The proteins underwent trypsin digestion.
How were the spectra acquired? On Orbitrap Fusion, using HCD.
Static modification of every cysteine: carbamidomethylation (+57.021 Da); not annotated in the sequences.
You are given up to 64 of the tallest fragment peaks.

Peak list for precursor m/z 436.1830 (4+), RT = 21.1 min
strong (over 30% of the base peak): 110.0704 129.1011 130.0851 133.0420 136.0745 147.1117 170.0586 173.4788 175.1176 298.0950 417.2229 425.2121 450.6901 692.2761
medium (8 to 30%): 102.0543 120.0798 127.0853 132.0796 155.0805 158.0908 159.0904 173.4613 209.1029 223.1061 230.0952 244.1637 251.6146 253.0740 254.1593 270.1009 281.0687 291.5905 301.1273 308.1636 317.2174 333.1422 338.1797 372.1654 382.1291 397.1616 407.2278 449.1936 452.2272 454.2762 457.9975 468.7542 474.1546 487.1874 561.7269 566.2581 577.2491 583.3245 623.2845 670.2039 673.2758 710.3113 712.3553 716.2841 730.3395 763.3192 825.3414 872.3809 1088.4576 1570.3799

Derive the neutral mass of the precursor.
It comes to 1740.703 Da, via (m/z − 1.00728) × 4.

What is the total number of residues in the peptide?
14 residues.

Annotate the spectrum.
H immonium (110.0704); y1-H2O (129.1011); y1 (147.1117); C(cam) immonium (133.0420); y1-NH3 (130.0851); y4 (454.2762); y3 (317.2174); y11²⁺ (673.2758); E immonium (102.0543); y6 (712.3553); y5 (583.3245); b3 (397.1616); y9 (1088.4576); y7 (872.3809); y11³⁺ (449.1936)

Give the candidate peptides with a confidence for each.
VCHPCDTCEEHGLK - 99%

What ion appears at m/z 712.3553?
The peak at m/z 712.3553 belongs to y6, i.e. the last 6 residues (EEHGLK), charge 1+.

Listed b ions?
b3.

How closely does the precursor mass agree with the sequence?
Since the calculated m/z is 436.1827, the error works out to +0.6 ppm.

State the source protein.
Tumor necrosis factor receptor superfamily member 6 (H4Q32_011004, A0ABQ8LVK2), residues 125 to 138.